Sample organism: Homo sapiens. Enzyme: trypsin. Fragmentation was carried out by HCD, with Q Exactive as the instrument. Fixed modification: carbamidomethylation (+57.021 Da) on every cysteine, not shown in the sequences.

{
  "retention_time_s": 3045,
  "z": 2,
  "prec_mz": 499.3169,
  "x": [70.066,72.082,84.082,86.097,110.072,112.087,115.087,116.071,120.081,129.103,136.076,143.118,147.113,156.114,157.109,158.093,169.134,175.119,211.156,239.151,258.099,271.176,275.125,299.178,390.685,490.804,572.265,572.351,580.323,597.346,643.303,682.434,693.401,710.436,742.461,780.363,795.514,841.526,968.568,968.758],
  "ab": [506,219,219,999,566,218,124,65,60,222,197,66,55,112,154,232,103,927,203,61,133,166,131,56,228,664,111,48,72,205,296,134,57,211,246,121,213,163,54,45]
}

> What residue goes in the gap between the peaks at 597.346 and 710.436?
The peaks are 113.090 apart, matching leucine or isoleucine (L/I) with residue mass 113.084.

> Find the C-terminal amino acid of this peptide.
Arginine, written R.

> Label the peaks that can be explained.
175.119,y1 +R
572.351,y5
742.461,y7 +AV
841.526,y8 +V
597.346,b6
299.178,b6++
710.436,b7 +L
157.109,y1-H2O
158.093,y1-NH3
271.176,y2-NH3
239.151,b2-NH3
580.323,b6-NH3
693.401,b7-NH3
682.434,a7
490.804,precursor-NH3++
72.082,immonium V
86.097,immonium L/I
112.087,immonium R-NH3

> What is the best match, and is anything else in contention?
RVAVNGLLR
Chance of being right: 99%

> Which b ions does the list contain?
b6 and b7.

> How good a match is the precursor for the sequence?
The expected m/z is 499.3169, making the error 0.0 ppm.